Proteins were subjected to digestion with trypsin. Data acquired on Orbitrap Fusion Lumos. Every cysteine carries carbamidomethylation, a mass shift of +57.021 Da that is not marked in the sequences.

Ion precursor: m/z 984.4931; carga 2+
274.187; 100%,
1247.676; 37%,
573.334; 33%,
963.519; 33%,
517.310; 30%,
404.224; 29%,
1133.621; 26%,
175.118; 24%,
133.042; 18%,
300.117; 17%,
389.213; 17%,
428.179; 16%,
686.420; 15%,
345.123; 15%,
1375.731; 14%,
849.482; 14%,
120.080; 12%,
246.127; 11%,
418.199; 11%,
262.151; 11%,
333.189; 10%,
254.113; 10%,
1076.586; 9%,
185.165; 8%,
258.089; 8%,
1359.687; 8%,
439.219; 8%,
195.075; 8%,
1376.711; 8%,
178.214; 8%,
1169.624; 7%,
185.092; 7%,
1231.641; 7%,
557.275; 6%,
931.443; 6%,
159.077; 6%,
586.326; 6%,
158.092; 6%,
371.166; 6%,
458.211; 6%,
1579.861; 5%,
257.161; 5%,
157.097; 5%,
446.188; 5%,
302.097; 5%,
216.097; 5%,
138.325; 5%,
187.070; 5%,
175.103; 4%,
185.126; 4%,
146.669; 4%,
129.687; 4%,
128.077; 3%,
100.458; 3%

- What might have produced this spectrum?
  ETSAGFQNGLNYIAIDVR (confidence 0.99)

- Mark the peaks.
  immonium F at 120.080, y1-NH3 at 158.092, int. SA at 159.077, y1 at 175.118, int. IA at 185.126, int. SAG at 216.097, y2-NH3 at 257.161, y2 at 274.187, b3-H2O at 300.117, y3 at 389.213, b5-H2O at 428.179, b5 at 446.188, y5 at 573.334, y6 at 686.420, y7 at 849.482, y8 at 963.519, y10 at 1133.621, y11 at 1247.676, y12 at 1375.731

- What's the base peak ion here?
  The ion y2 accounts for m/z 274.187: the last 2 residues (VR), charge 1+.